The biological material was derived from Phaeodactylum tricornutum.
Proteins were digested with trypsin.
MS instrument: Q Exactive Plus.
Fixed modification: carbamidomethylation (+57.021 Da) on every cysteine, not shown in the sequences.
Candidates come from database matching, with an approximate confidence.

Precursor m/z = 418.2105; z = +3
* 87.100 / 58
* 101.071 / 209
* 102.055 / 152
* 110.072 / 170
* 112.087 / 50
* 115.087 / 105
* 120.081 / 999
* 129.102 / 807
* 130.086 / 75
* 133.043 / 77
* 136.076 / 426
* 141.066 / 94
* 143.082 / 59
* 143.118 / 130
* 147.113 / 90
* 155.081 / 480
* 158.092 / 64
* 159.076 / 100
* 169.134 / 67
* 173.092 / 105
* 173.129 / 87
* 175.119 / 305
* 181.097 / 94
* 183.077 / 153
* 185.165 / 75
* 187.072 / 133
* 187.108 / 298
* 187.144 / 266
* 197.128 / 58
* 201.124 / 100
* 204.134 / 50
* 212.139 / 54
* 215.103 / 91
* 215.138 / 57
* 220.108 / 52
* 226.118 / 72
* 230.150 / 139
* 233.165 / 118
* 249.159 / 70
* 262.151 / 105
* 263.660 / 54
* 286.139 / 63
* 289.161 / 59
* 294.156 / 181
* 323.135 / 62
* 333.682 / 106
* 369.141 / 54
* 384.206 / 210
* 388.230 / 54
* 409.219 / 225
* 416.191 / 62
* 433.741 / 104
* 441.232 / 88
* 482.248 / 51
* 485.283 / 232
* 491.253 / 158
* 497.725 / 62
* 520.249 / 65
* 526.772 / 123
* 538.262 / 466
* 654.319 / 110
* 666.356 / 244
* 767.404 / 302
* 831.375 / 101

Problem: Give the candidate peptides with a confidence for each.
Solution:
- EAADVTKEFSR: secure, 99%

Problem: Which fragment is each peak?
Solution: 102.055 (a1), 112.087 (imm(R-17)), 115.087 (internal AA-28), 120.081 (imm(F)), 143.082 (internal AA), 158.092 (y1-17), 159.076 (internal AD-28), 173.092 (a2), 173.129 (internal VT-28), 175.119 (y1), 183.077 (b2-18), 187.072 (internal AD), 187.108 (internal DV-28), 201.124 (internal VT), 212.139 (internal TK-18), 215.103 (internal DV), 230.150 (internal TK), 262.151 (y2), 286.139 (internal ADV), 333.682 (y5^2), 369.141 (b4-18), 384.206 (y6^2), 409.219 (y3), 433.741 (y7^2), 482.248 (y8-18^2), 491.253 (y8^2), 520.249 (y4-18), 526.772 (y9^2), 538.262 (y4), 666.356 (y5), 767.404 (y6)